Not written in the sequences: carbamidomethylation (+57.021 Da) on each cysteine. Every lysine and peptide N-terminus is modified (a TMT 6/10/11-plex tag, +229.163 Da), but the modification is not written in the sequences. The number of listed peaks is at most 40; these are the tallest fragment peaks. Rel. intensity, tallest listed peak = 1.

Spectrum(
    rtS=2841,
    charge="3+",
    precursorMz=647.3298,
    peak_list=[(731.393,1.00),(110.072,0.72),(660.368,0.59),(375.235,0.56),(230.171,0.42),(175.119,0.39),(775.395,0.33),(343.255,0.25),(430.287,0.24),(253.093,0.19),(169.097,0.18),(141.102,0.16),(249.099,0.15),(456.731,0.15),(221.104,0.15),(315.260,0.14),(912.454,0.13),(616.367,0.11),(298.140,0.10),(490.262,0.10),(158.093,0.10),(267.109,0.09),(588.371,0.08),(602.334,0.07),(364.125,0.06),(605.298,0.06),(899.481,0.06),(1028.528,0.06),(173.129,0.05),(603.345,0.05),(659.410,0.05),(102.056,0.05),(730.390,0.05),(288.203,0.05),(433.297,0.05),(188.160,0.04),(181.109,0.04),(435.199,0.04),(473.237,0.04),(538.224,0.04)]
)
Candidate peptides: {"LSWDPAEHDGIDSLR": 0.99}
Mods: only the fixed ones | Chemical formula: C82[13C]4H131N22[15N]O28 | Mass error: +1.9 ppm | Bonds covered: 13 of 14 | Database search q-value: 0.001 | Protein match: Acetylcholine receptor subunit beta (Chrnb1, P09690) | Neutral mass: 1938.968 Da | Residues whose order the peaks leave open: P5-A6
Matched peaks:
mz,ion
102.056,immonium E
110.072,immonium H
141.102,int PA-CO
158.093,y1-NH3+
169.097,int PA
175.119,y1+
230.171,whole tag
249.099,int EH-H2O
253.093,int HD
267.109,int EH
288.203,y2+
298.140,int PAE
315.260,a1+
343.255,b1+
375.235,y3+
430.287,b2+
435.199,int PAEH
456.731,y8++
473.237,y4-NH3+
490.262,y4+
588.371,a3+
603.345,y5+
605.298,y11++
616.367,b3+
660.368,y6+
731.393,b4+
775.395,y7+
899.481,b6+
912.454,y8+
1028.528,b7+

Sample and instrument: Source organism: Mus musculus. Muscle cryosections lysed in SDS, filter-aided digestion with trypsin, TMT10plex labelling, IPG-IEF pH 3.7-4.9 peptide fractionation; nanoLC C18 with DMSO/formic acid gradient, Q Exactive data-dependent top-5 HCD. Experimental condition: strain: C57BL/6 background; material: tibialis anterior muscle; health: mixed: healthy and Duchenne muscular dystrophy models; multiplexed genotypes: wild type, mdx, mdx52 (3 mice each); fraction: IEF fraction 26. Digestion enzyme: trypsin. The spectra come from Q Exactive, and fragmentation was by HCD.